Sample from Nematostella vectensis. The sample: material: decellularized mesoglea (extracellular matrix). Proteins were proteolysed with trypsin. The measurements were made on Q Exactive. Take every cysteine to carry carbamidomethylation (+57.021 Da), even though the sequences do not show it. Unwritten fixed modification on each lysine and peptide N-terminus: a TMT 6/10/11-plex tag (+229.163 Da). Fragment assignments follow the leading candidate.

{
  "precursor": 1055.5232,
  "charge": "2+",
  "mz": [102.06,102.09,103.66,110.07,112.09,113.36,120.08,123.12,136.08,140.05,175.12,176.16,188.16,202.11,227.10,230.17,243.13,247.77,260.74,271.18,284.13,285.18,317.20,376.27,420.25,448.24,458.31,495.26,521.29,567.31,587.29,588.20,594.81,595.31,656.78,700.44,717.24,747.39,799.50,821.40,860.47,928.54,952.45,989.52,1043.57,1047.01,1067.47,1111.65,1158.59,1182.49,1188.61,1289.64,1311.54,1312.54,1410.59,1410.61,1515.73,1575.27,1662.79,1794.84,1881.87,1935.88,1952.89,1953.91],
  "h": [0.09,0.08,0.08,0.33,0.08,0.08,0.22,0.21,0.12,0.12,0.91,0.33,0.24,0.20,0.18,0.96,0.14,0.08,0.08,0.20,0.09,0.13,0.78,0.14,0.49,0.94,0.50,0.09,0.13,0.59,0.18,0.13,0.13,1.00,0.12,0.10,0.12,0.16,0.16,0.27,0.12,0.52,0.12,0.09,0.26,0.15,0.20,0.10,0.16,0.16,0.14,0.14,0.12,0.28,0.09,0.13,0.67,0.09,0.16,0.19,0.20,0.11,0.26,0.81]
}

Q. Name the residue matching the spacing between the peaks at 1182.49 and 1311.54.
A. It works out to 129.05, which fits glutamate (E) (residue mass 129.04).

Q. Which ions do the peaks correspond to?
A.
102.06 Imm-E
112.09 Imm-R-NH3
120.08 Imm-F
175.12 y(1)
227.10 int. PE
230.17 intact tag
243.13 int. IE
271.18 y(2)-NH3
317.20 b(1)
420.25 a(2)
448.24 b(2)
458.31 y(4)
567.31 a(3)
588.20 int. PEMDD
595.31 b(3)
700.44 y(6)
717.24 int. PEMDDE
799.50 y(7)
821.40 b(5)
928.54 y(8)
952.45 b(6)
1043.57 y(9)
1047.01 p-NH3++
1067.47 b(7)
1158.59 y(10)
1182.49 b(8)
1289.64 y(11)
1311.54 b(9)
1410.61 b(10)
1515.73 y(13)
1662.79 y(14)

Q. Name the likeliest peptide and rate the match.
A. SMFPEMDDEVIEAVLR [99%]

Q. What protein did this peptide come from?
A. CUE domain-containing protein (NEMVEDRAFT_v1g229377, A7S4P0), residues 41 to 56.

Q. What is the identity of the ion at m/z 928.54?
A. The peak at m/z 928.54 is y(8): the last 8 residues (EVIEAVLR), charge 1+.